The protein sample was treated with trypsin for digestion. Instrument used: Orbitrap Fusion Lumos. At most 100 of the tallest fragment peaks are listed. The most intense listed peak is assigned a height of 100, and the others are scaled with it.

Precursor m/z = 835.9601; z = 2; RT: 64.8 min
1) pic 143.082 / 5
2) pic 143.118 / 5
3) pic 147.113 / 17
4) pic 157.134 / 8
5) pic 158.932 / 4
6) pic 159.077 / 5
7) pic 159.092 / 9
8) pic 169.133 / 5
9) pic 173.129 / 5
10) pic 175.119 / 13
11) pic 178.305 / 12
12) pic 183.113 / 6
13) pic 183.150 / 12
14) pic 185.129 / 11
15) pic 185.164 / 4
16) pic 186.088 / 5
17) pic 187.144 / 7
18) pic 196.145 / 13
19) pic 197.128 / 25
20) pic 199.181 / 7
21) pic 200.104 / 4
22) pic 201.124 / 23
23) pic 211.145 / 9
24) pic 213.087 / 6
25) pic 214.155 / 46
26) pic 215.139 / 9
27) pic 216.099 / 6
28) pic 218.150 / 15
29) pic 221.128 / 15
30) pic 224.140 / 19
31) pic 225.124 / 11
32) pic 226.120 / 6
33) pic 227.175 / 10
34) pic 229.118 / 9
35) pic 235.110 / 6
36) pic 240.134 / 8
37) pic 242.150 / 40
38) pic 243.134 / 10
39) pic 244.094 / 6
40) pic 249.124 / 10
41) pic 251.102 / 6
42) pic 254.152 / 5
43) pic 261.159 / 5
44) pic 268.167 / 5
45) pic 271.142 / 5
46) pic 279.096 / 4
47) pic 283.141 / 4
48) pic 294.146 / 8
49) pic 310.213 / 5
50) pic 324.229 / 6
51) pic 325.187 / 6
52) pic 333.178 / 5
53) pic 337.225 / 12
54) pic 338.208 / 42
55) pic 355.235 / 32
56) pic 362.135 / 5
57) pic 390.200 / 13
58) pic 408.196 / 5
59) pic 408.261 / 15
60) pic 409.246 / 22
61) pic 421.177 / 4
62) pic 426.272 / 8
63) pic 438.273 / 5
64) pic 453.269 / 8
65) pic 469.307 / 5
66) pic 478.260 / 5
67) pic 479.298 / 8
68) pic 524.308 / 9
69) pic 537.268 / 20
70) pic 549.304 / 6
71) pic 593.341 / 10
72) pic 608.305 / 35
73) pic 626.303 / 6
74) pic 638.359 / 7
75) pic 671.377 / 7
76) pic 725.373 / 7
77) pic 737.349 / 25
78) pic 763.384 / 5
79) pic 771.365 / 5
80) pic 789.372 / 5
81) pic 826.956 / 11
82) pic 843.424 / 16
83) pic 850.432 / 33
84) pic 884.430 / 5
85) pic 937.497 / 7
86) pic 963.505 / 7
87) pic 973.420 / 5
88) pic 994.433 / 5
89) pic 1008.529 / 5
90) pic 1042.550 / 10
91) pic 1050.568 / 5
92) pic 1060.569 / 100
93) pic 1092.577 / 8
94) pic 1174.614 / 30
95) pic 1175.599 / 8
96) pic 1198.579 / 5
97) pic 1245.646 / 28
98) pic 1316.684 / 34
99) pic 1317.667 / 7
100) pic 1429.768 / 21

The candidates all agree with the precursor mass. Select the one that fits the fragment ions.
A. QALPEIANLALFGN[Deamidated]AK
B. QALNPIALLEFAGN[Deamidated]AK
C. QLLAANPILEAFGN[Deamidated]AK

C

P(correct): 0.99
Fragment assignments:
143.082: int AA
147.113: y1
157.134: int LA-CO
183.150: int PI-CO
185.129: int LA
186.088: int AN
199.181: int LL-CO
201.124: y2-NH3
211.145: int PI
214.155: a2
215.139: int LE-CO
218.150: y2
224.140: b2-H2O
225.124: b2-NH3
227.175: int LL
242.150: b2
243.134: int LE
244.094: int GN[Deamidated]A
283.141: int ANP
324.229: int PIL
325.187: int NPI
333.178: y3
337.225: b3-H2O
338.208: b3-NH3
355.235: b3
390.200: y4
408.261: b4-H2O
409.246: b4-NH3
426.272: b4
438.273: int NPIL
453.269: int PILE
479.298: b5-H2O
524.308: int PILEA
537.268: y5
593.341: b6-H2O
608.305: y6
671.377: int PILEAF
737.349: y7
826.956: prec-H2O^2
850.432: y8
1042.550: y10-H2O
1060.569: y10
1174.614: y11
1245.646: y12
1316.684: y13
1429.768: y14